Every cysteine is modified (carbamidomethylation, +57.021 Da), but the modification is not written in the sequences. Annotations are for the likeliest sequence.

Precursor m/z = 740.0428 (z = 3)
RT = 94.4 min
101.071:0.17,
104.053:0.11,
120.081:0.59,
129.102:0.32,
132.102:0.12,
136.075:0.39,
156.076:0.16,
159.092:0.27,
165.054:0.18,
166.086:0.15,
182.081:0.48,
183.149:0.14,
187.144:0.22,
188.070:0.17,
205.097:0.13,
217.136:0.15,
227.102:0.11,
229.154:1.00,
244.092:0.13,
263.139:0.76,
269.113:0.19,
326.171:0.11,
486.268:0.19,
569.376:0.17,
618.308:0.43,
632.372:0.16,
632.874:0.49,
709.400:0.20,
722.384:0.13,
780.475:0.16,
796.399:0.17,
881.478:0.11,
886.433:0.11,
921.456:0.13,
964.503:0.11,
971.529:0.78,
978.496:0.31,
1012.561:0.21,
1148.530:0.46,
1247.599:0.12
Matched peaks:
  166.09 y1+
  263.14 y2+
  971.53 y8+
  486.27 y8++
  886.43 b8+
  1148.53 b10+
  1247.60 b11+
  978.50 b17++
  326.17 PVE internal
  709.40 PVERVQ internal
  101.07 Q immonium
  120.08 F immonium
Rank 1: NNATRDTIFDVPVERVQPF [0.90]
Calculated monoisotopic mass: 2217.1178 Da
Precursor mass error: -5.1 ppm
Explained intensity: 38%
Cleavages seen: 5 of 18
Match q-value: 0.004
Protein: Gamma-butyrobetaine dioxygenase (BBOX1, O75936)
Position in protein: 292-310
Stretches of unproven order: N1-I8, F9-D10, P12-Q17

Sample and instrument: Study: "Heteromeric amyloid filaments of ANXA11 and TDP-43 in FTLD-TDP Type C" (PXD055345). Species: Homo sapiens. The sample: material: prefrontal cortex, sarkosyl-insoluble filament extract; clinical group: FTLD-TDP type C; extract: sarkosyl-insoluble, chymotrypsin digest; fraction: 4. The digest was prepared with chymotrypsin. These are HCD spectra acquired on Q Exactive Plus.